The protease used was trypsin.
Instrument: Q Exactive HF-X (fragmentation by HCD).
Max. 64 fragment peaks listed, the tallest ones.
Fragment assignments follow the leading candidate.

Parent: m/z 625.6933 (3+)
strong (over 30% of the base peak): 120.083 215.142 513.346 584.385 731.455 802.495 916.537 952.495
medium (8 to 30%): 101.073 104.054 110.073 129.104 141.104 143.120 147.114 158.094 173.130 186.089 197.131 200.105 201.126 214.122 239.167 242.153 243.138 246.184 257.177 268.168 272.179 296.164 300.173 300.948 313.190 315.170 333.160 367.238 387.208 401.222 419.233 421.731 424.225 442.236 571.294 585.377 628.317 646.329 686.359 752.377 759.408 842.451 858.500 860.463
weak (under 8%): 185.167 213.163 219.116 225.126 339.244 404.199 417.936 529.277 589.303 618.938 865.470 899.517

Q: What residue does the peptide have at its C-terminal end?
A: Lysine, i.e. K.

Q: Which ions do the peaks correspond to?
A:
101.073  Q immonium
120.083  F immonium
129.104  y1-H2O
147.114  y1
158.094  internal NA-CO
173.130  internal TV-CO
185.167  internal IV-CO
186.089  internal NA
200.105  internal AQ
201.126  internal TV
213.163  internal IV
214.122  internal VN
215.142  a2
219.116  internal AF
225.126  b2-H2O
243.138  b2
246.184  y2
257.177  y5++
268.168  internal PGI
296.164  b3-H2O
313.190  internal LAQ
315.170  internal TVN
333.160  internal QFG
367.238  internal PGIV
387.208  internal AFAP
404.199  internal AQFG
419.233  internal FGIT
424.225  b4-H2O
442.236  b4
513.346  y5
571.294  b5-H2O
584.385  y6
589.303  b5
628.317  b6-H2O
646.329  b6
731.455  y7
759.408  b7
802.495  y8
842.451  b8-H2O
860.463  b8
899.517  y9-NH3
916.537  y9

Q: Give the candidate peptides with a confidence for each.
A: ELAQFGITVNAFAPGIVK
Posterior probability: 0.99